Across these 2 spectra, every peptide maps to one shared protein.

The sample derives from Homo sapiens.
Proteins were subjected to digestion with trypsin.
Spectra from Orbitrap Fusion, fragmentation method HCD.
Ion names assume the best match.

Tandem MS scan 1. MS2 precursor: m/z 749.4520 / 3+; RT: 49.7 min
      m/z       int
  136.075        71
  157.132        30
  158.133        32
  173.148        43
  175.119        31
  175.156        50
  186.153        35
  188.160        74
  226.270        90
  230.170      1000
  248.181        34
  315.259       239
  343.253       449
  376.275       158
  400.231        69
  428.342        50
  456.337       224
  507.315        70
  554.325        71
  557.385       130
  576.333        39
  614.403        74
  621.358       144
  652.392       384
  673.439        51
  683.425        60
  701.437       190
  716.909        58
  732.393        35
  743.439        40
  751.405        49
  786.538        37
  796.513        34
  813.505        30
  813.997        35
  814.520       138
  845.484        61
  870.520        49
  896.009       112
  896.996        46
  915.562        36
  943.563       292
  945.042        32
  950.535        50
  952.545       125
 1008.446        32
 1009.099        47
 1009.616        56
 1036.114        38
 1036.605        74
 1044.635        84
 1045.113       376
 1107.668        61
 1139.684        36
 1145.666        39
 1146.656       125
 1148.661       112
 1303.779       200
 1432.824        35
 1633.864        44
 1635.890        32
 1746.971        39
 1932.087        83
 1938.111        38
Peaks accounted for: 376.28 -> y1; 507.32 -> y2; 621.36 -> y3; 1303.78 -> y7; 652.39 -> y7^2; 1432.82 -> y8; 716.91 -> y8^2; 845.48 -> y11^2; 896.01 -> y12^2; 952.55 -> y13^2; 343.25 -> b1; 456.34 -> b2; 557.39 -> b3; 614.40 -> b4; 701.44 -> b5; 814.52 -> b6; 943.56 -> b7; 1139.68 -> b9; 870.52 -> b12^2; 732.39 -> y4-18; 683.43 -> b5-18; 796.51 -> b6-18; 315.26 -> a1; 428.34 -> a2; 673.44 -> a5; 743.44 -> parent-18^3; 230.17 -> cleaved tag
Hits:
* (tmt)-LLTGSLEPVK(tmt)ENMK(tmt) (0.99)

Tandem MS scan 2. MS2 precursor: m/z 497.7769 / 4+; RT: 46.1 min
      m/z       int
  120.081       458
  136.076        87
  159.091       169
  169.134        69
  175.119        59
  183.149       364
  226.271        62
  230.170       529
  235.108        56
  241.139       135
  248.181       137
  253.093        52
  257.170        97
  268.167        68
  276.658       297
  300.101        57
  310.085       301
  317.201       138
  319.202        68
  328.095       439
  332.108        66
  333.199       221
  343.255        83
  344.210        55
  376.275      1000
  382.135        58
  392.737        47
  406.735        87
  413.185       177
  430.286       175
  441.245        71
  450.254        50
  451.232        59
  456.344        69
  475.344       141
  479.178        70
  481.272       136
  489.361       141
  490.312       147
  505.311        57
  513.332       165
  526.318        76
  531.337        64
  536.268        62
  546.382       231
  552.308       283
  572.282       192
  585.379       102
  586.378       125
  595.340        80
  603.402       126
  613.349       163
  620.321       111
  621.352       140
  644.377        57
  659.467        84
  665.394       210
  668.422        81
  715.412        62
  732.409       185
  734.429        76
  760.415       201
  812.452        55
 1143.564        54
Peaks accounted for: 376.28 -> y1; 489.36 -> y2; 603.40 -> y3; 344.21 -> b1; 481.27 -> b2; 241.14 -> b2^2; 552.31 -> b3; 276.66 -> b3^2; 665.39 -> b4; 333.20 -> b4^2; 812.45 -> b5; 406.74 -> b5^2; 450.25 -> b6^2; 1143.56 -> b8; 572.28 -> b8^2; 586.38 -> y3-17; 715.41 -> y4-17; 441.25 -> b6-18^2; 620.32 -> b9-17^2; 235.11 -> int FS; 332.11 -> int SED; 479.18 -> int FSED; 120.08 -> immonium F; 230.17 -> cleaved tag
Hits:
* (tmt)-NHAIFSEDLENLK(tmt) (0.99)

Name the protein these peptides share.
Transcription termination factor 3, mitochondrial (MTERF3, Q96E29).

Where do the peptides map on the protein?
NHAIFSEDLENLK (212-224), LLTGSLEPVKENMK (286-299).

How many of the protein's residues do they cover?
6% (27 of 417 residues).